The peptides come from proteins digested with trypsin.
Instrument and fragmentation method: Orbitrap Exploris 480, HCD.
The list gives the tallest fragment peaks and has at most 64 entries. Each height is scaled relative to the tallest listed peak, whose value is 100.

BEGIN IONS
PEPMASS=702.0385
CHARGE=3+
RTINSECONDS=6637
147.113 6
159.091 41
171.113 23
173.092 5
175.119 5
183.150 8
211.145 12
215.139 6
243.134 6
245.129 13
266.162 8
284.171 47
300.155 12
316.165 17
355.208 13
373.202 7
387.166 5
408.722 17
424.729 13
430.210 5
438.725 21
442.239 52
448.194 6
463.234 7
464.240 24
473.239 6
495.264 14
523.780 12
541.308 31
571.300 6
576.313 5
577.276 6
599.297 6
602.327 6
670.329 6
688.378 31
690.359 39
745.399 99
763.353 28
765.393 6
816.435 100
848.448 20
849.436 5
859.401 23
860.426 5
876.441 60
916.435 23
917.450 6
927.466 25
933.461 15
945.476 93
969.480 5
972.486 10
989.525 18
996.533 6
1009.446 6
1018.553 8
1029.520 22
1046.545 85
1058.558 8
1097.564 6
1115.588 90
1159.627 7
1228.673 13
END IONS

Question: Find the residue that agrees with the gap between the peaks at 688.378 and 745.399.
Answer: Spacing 57.021 -> glycine (G), residue mass 57.021.

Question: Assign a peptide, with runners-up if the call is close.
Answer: IPFAFNWLGIEAGFVSAHK, probability 90%; else PIFAFNWLGIEAGFVSAHK, probability 5%

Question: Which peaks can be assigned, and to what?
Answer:
mz,ion
147.11,y1
284.17,y2
355.21,y3
442.24,y4
541.31,y5
688.38,y6
745.40,y7
373.20,y7^2
816.44,y8
408.72,y8^2
945.48,y9
473.24,y9^2
1058.56,y10
1115.59,y11
1228.67,y12
211.15,b2
576.31,b5
690.36,b6
876.44,b7
989.53,b8
1046.55,b9
1159.63,b10
266.16,y2-H2O
927.47,y9-H2O
464.24,y9-H2O^2
1097.56,y11-H2O
972.49,b8-NH3
1029.52,b9-NH3
183.15,a2
848.45,a7
1018.55,a9
171.11,int. LG
215.14,int. IE-CO
243.13,int. IE
245.13,int. PF
300.16,int. GIE
316.17,int. PFA
448.19,int. FNW
463.23,int. PFAF
577.28,int. PFAFN
763.35,int. PFAFNW
159.09,imm W